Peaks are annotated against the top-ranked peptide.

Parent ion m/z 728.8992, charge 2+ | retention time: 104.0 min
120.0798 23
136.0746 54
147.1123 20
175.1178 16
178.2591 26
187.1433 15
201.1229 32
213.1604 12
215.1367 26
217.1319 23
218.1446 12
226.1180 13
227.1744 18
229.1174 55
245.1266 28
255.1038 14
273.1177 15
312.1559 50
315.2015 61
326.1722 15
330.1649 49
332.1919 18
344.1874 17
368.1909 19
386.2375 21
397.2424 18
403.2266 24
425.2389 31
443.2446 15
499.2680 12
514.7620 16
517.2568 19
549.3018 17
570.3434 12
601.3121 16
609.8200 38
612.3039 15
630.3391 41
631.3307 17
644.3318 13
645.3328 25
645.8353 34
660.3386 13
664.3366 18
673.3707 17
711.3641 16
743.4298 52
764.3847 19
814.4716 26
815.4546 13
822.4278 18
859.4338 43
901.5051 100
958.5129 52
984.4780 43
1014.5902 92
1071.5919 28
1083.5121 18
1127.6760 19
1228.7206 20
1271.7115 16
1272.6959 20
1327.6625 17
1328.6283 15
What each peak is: 175.1178 [y1+ +R] | 673.3707 [y6+] | 859.4338 [y7+ +W] | 958.5129 [y8+ +V] | 1071.5919 [y9+ +I] | 1271.7115 [y11+ +SL] | 273.1177 [b3+ +GQS] | 255.1038 [b3-H2O+] | 368.1909 [b4-H2O+] | 245.1266 [a3+]
Shortlist:
* GQSLIVWAIQEGR [0.90]
Chemical formula: C65H105N19O19; Monoisotopic mass: 1455.7834 Da; Bonds covered: 7 of 12; Neutral mass: 1455.784 Da

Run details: Recorded for this sample: organism: Saccharomyces cerevisiae. The digesting enzyme was trypsin. Frag. method: HCD.